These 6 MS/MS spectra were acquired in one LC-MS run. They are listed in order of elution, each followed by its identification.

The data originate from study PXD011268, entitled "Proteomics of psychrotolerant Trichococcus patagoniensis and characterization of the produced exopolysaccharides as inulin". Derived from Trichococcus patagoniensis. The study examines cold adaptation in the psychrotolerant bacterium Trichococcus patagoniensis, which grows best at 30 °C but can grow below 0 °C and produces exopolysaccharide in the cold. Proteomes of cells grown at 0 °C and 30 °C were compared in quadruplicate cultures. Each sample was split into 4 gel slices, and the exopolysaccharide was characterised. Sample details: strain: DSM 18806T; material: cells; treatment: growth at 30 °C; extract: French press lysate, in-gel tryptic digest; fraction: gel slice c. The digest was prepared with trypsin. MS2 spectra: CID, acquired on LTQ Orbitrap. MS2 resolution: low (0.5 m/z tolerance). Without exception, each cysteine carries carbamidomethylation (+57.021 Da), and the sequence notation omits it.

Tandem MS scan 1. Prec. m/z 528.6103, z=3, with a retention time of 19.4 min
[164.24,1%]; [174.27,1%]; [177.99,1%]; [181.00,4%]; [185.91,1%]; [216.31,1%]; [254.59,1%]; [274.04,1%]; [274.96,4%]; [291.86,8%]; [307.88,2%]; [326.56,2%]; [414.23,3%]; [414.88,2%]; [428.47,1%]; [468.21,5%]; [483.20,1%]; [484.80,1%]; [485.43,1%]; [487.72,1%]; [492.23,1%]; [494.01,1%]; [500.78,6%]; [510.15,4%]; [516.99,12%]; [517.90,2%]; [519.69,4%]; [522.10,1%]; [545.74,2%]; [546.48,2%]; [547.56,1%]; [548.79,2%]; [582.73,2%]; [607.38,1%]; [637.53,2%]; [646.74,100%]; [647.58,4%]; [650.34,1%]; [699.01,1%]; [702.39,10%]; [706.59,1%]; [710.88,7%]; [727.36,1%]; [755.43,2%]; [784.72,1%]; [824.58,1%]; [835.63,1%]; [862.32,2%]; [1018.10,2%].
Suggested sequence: YQGAAMTTVDKSALK
ID confidence: 0.90
Calculated monoisotopic mass: 1582.8025 Da; Precursor neutral mass: 1582.809 Da
Assigned peaks:
[164.24,1%] ?; [174.27,1%] ?; [177.99,1%] ?; [181.00,4%] ?; [185.91,1%] ?; [216.31,1%] ?; [254.59,1%] ?; [274.04,1%] ?; [274.96,4%] b2-NH3; [291.86,8%] b2; [307.88,2%] ?; [326.56,2%] ?; [414.23,3%] ?; [414.88,2%] ?; [428.47,1%] ?; [468.21,5%] ?; [483.20,1%] ?; [484.80,1%] ?; [485.43,1%] ?; [487.72,1%] ?; [492.23,1%] ?; [494.01,1%] ?; [500.78,6%] ?; [510.15,4%] ?; [516.99,12%] ?; [517.90,2%] ?; [519.69,4%] b10++; [522.10,1%] ?; [545.74,2%] ?; [546.48,2%] ?; [547.56,1%] ?; [548.79,2%] ?; [582.73,2%] ?; [607.38,1%] ?; [637.53,2%] ?; [646.74,100%] y13++; [647.58,4%] ?; [650.34,1%] ?; [699.01,1%] ?; [702.39,10%] ?; [706.59,1%] ?; [710.88,7%] ?; [727.36,1%] ?; [755.43,2%] ?; [784.72,1%] ?; [824.58,1%] ?; [835.63,1%] ?; [862.32,2%] ?; [1018.10,2%] ?.

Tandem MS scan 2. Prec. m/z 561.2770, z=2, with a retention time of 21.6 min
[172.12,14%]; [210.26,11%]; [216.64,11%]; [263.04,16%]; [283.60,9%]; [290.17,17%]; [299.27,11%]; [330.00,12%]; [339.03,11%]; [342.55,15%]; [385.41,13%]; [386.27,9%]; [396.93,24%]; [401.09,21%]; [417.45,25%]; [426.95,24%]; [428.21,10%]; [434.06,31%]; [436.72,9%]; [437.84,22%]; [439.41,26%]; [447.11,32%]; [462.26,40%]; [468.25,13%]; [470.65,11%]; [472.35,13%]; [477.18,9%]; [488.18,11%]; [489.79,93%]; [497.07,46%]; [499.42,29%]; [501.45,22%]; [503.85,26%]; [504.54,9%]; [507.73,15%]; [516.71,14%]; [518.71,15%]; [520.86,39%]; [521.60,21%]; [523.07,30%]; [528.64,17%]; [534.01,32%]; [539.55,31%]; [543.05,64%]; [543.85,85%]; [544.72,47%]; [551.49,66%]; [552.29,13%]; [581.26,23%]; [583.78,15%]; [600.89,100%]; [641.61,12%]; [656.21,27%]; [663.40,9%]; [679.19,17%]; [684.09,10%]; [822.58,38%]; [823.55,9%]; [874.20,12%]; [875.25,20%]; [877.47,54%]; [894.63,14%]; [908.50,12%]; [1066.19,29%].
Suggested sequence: IMENISCVR
ID confidence: 0.90
Calculated monoisotopic mass: 1120.5369 Da; Precursor neutral mass: 1120.539 Da
Assigned peaks:
[172.12,14%] ?; [210.26,11%] ?; [216.64,11%] ?; [263.04,16%] ?; [283.60,9%] ?; [290.17,17%] ?; [299.27,11%] ?; [330.00,12%] ?; [339.03,11%] ?; [342.55,15%] ?; [385.41,13%] ?; [386.27,9%] ?; [396.93,24%] ?; [401.09,21%] ?; [417.45,25%] ?; [426.95,24%] ?; [428.21,10%] ?; [434.06,31%] y3; [436.72,9%] ?; [437.84,22%] ?; [439.41,26%] ?; [447.11,32%] ?; [462.26,40%] ?; [468.25,13%] ?; [470.65,11%] ?; [472.35,13%] ?; [477.18,9%] ?; [488.18,11%] b4; [489.79,93%] ?; [497.07,46%] ?; [499.42,29%] ?; [501.45,22%] ?; [503.85,26%] ?; [504.54,9%] y8++; [507.73,15%] ?; [516.71,14%] ?; [518.71,15%] ?; [520.86,39%] y4; [521.60,21%] ?; [523.07,30%] ?; [528.64,17%] ?; [534.01,32%] ?; [539.55,31%] ?; [543.05,64%] ?; [543.85,85%] ?; [544.72,47%] ?; [551.49,66%] ?; [552.29,13%] ?; [581.26,23%] ?; [583.78,15%] ?; [600.89,100%] b5; [641.61,12%] ?; [656.21,27%] ?; [663.40,9%] ?; [679.19,17%] ?; [684.09,10%] ?; [822.58,38%] ?; [823.55,9%] ?; [874.20,12%] ?; [875.25,20%] ?; [877.47,54%] y7; [894.63,14%] ?; [908.50,12%] ?; [1066.19,29%] ?.

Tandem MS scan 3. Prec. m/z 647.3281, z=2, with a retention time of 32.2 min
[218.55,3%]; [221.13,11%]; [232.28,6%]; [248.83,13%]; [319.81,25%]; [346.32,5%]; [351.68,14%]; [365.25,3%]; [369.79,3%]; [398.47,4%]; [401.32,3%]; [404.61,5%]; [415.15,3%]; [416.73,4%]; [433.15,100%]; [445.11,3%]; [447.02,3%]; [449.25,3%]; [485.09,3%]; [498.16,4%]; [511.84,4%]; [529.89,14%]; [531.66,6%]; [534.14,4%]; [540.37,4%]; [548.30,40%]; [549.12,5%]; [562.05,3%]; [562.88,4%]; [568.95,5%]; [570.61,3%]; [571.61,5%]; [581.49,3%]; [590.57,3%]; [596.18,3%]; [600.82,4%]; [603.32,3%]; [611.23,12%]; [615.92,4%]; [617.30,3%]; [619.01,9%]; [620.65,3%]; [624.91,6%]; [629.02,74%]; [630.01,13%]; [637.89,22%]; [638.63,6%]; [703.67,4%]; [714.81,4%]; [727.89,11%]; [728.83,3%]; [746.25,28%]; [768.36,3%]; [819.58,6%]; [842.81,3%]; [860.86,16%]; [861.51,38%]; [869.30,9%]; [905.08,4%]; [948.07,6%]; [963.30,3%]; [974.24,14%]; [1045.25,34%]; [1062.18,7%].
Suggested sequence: TFALDVVDSNGR
ID confidence: 0.99
Calculated monoisotopic mass: 1292.6361 Da; Precursor neutral mass: 1292.642 Da
Assigned peaks:
[218.55,3%] ?; [221.13,11%] a2; [232.28,6%] ?; [248.83,13%] b2; [319.81,25%] b3; [346.32,5%] ?; [351.68,14%] ?; [365.25,3%] ?; [369.79,3%] ?; [398.47,4%] ?; [401.32,3%] ?; [404.61,5%] ?; [415.15,3%] ?; [416.73,4%] ?; [433.15,100%] y4 or b4; [445.11,3%] ?; [447.02,3%] ?; [449.25,3%] ?; [485.09,3%] ?; [498.16,4%] ?; [511.84,4%] ?; [529.89,14%] b5-H2O or y5-H2O; [531.66,6%] ?; [534.14,4%] ?; [540.37,4%] ?; [548.30,40%] y5 or b5; [549.12,5%] ?; [562.05,3%] ?; [562.88,4%] ?; [568.95,5%] ?; [570.61,3%] ?; [571.61,5%] ?; [581.49,3%] ?; [590.57,3%] ?; [596.18,3%] ?; [600.82,4%] ?; [603.32,3%] ?; [611.23,12%] ?; [615.92,4%] ?; [617.30,3%] ?; [619.01,9%] ?; [620.65,3%] ?; [624.91,6%] ?; [629.02,74%] ?; [630.01,13%] ?; [637.89,22%] ?; [638.63,6%] ?; [703.67,4%] ?; [714.81,4%] ?; [727.89,11%] ?; [728.83,3%] ?; [746.25,28%] y7 or b7; [768.36,3%] ?; [819.58,6%] ?; [842.81,3%] ?; [860.86,16%] ?; [861.51,38%] y8 or b8; [869.30,9%] ?; [905.08,4%] ?; [948.07,6%] ?; [963.30,3%] ?; [974.24,14%] y9; [1045.25,34%] y10; [1062.18,7%] ?.

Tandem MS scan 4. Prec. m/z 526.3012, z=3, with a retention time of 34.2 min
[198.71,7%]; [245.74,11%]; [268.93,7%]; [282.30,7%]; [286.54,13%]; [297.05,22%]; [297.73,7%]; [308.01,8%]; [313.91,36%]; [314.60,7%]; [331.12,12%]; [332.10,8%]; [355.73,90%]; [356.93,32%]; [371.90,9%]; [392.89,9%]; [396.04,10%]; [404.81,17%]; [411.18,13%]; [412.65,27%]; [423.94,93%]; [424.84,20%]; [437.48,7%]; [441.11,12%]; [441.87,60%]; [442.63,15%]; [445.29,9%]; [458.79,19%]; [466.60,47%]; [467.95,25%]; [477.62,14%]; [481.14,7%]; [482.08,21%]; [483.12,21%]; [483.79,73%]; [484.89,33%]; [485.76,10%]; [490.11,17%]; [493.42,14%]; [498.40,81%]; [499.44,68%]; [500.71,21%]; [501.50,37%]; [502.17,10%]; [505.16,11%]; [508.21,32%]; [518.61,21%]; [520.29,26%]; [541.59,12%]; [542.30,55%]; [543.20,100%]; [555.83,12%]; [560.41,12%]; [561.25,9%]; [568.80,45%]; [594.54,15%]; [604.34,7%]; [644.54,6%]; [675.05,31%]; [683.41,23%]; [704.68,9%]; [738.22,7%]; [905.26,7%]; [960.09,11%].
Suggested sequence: LDNVVYRLGLASTR
ID confidence: 0.85
Calculated monoisotopic mass: 1575.8733 Da; Precursor neutral mass: 1575.882 Da
Assigned peaks:
[198.71,7%] ?; [245.74,11%] ?; [268.93,7%] ?; [282.30,7%] ?; [286.54,13%] ?; [297.05,22%] ?; [297.73,7%] ?; [308.01,8%] ?; [313.91,36%] ?; [314.60,7%] ?; [331.12,12%] ?; [332.10,8%] ?; [355.73,90%] ?; [356.93,32%] ?; [371.90,9%] ?; [392.89,9%] ?; [396.04,10%] ?; [404.81,17%] ?; [411.18,13%] ?; [412.65,27%] ?; [423.94,93%] ?; [424.84,20%] ?; [437.48,7%] y8++; [441.11,12%] ?; [441.87,60%] ?; [442.63,15%] ?; [445.29,9%] ?; [458.79,19%] ?; [466.60,47%] ?; [467.95,25%] ?; [477.62,14%] ?; [481.14,7%] ?; [482.08,21%] ?; [483.12,21%] ?; [483.79,73%] ?; [484.89,33%] ?; [485.76,10%] ?; [490.11,17%] ?; [493.42,14%] ?; [498.40,81%] ?; [499.44,68%] ?; [500.71,21%] ?; [501.50,37%] ?; [502.17,10%] ?; [505.16,11%] ?; [508.21,32%] ?; [518.61,21%] ?; [520.29,26%] ?; [541.59,12%] ?; [542.30,55%] ?; [543.20,100%] ?; [555.83,12%] ?; [560.41,12%] ?; [561.25,9%] ?; [568.80,45%] y10++; [594.54,15%] ?; [604.34,7%] y6; [644.54,6%] ?; [675.05,31%] y12++; [683.41,23%] ?; [704.68,9%] ?; [738.22,7%] ?; [905.26,7%] ?; [960.09,11%] ?.

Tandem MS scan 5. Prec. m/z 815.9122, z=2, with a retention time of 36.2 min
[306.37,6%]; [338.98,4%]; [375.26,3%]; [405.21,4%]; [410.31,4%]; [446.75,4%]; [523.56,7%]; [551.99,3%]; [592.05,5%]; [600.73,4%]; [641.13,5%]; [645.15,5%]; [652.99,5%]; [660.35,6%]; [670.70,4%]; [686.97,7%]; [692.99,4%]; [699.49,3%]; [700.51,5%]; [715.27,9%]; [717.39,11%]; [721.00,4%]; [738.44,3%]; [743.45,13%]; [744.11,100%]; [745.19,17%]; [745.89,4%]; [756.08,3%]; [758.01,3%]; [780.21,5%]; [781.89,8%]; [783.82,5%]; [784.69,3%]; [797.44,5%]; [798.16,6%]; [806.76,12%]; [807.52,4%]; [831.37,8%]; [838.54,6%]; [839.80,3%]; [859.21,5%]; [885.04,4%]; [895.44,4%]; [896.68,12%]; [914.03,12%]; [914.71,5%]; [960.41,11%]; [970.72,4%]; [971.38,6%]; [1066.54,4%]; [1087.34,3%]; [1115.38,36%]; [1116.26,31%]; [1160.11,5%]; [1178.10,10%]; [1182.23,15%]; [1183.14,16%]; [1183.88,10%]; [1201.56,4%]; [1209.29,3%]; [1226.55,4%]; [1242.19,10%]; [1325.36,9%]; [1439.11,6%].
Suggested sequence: DLIEESINGPSAVMR
ID confidence: 0.99
Calculated monoisotopic mass: 1629.8032 Da; Precursor neutral mass: 1629.810 Da
Assigned peaks:
[306.37,6%] ?; [338.98,4%] ?; [375.26,3%] ?; [405.21,4%] y3; [410.31,4%] ?; [446.75,4%] ?; [523.56,7%] ?; [551.99,3%] ?; [592.05,5%] ?; [600.73,4%] ?; [641.13,5%] ?; [645.15,5%] ?; [652.99,5%] ?; [660.35,6%] y6; [670.70,4%] ?; [686.97,7%] ?; [692.99,4%] ?; [699.49,3%] ?; [700.51,5%] ?; [715.27,9%] ?; [717.39,11%] y7; [721.00,4%] ?; [738.44,3%] ?; [743.45,13%] ?; [744.11,100%] ?; [745.19,17%] ?; [745.89,4%] ?; [756.08,3%] ?; [758.01,3%] ?; [780.21,5%] ?; [781.89,8%] ?; [783.82,5%] ?; [784.69,3%] ?; [797.44,5%] ?; [798.16,6%] ?; [806.76,12%] precursor-H2O++; [807.52,4%] ?; [831.37,8%] y8; [838.54,6%] ?; [839.80,3%] ?; [859.21,5%] ?; [885.04,4%] ?; [895.44,4%] ?; [896.68,12%] ?; [914.03,12%] ?; [914.71,5%] ?; [960.41,11%] ?; [970.72,4%] ?; [971.38,6%] b9; [1066.54,4%] ?; [1087.34,3%] ?; [1115.38,36%] ?; [1116.26,31%] ?; [1160.11,5%] ?; [1178.10,10%] ?; [1182.23,15%] ?; [1183.14,16%] ?; [1183.88,10%] ?; [1201.56,4%] ?; [1209.29,3%] ?; [1226.55,4%] b12; [1242.19,10%] ?; [1325.36,9%] b13; [1439.11,6%] ?.

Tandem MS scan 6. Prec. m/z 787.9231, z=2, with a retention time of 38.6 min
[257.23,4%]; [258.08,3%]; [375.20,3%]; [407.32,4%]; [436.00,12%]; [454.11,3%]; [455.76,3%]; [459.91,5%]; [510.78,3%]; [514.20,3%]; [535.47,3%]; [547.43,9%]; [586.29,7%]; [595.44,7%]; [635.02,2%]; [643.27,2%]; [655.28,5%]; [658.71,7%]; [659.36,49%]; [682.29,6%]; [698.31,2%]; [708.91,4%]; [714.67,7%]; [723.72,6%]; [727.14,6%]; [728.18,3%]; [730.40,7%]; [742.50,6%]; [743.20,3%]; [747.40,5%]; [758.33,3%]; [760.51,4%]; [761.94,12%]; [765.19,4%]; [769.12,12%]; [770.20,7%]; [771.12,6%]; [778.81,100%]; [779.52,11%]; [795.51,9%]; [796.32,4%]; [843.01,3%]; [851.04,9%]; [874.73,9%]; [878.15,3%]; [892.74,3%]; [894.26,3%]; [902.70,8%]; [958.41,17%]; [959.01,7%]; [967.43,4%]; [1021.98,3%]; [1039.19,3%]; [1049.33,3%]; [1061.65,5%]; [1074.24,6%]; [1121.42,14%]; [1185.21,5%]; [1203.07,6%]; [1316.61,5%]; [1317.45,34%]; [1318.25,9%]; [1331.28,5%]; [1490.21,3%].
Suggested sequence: EQPVYYLFYKPK
ID confidence: 0.99
Calculated monoisotopic mass: 1573.8181 Da; Precursor neutral mass: 1573.832 Da
Assigned peaks:
[257.23,4%] ?; [258.08,3%] ?; [375.20,3%] ?; [407.32,4%] ?; [436.00,12%] b4-H2O; [454.11,3%] b4; [455.76,3%] ?; [459.91,5%] ?; [510.78,3%] ?; [514.20,3%] ?; [535.47,3%] ?; [547.43,9%] ?; [586.29,7%] ?; [595.44,7%] ?; [635.02,2%] ?; [643.27,2%] ?; [655.28,5%] ?; [658.71,7%] ?; [659.36,49%] y10++; [682.29,6%] y5; [698.31,2%] ?; [708.91,4%] ?; [714.67,7%] ?; [723.72,6%] ?; [727.14,6%] ?; [728.18,3%] ?; [730.40,7%] ?; [742.50,6%] ?; [743.20,3%] ?; [747.40,5%] ?; [758.33,3%] ?; [760.51,4%] ?; [761.94,12%] ?; [765.19,4%] ?; [769.12,12%] ?; [770.20,7%] ?; [771.12,6%] ?; [778.81,100%] precursor-H2O++; [779.52,11%] ?; [795.51,9%] y6; [796.32,4%] y6 isotope; [843.01,3%] ?; [851.04,9%] ?; [874.73,9%] ?; [878.15,3%] ?; [892.74,3%] ?; [894.26,3%] ?; [902.70,8%] ?; [958.41,17%] y7; [959.01,7%] ?; [967.43,4%] ?; [1021.98,3%] ?; [1039.19,3%] ?; [1049.33,3%] ?; [1061.65,5%] ?; [1074.24,6%] ?; [1121.42,14%] y8; [1185.21,5%] ?; [1203.07,6%] ?; [1316.61,5%] ?; [1317.45,34%] y10; [1318.25,9%] y10 isotope; [1331.28,5%] ?; [1490.21,3%] ?.